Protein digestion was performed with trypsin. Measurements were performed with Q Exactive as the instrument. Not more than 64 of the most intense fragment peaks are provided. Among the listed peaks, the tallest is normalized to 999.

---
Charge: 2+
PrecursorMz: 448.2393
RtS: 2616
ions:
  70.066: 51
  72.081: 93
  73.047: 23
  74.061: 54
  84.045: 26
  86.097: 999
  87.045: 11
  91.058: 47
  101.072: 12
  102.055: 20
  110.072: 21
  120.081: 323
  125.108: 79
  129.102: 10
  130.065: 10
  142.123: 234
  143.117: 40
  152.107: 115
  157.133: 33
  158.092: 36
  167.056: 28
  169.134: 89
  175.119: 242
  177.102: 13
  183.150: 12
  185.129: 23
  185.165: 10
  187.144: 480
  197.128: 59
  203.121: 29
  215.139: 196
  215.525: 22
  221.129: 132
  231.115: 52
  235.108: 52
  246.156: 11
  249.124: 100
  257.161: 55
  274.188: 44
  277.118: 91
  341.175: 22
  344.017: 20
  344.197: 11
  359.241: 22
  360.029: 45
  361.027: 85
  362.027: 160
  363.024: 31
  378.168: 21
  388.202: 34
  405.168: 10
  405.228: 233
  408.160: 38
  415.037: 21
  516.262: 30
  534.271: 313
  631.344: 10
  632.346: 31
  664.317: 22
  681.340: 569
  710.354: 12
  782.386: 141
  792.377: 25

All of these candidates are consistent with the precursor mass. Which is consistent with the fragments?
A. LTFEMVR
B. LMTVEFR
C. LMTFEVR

A (LTFEMVR).

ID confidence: 0.99
Explained peaks: {"Imm-V": 72.08, "Imm-T": 74.06, "Imm-E-H2O": 84.05, "Imm-L/I": 86.10, "Imm-E": 102.06, "Imm-F": 120.08, "y1-NH3": 158.09, "y1": 175.12, "a2": 187.14, "b2-H2O": 197.13, "internal MV-CO": 203.12, "b2": 215.14, "internal TF-CO": 221.13, "internal MV": 231.12, "internal TF": 249.12, "y2-NH3": 257.16, "y2": 274.19, "internal FE": 277.12, "y5(2+)": 341.18, "b3-H2O": 344.20, "internal TFE": 378.17, "y3-NH3": 388.20, "y3": 405.23, "internal FEM": 408.16, "y4-H2O": 516.26, "y4": 534.27, "y5-NH3": 664.32, "y5": 681.34, "y6": 782.39}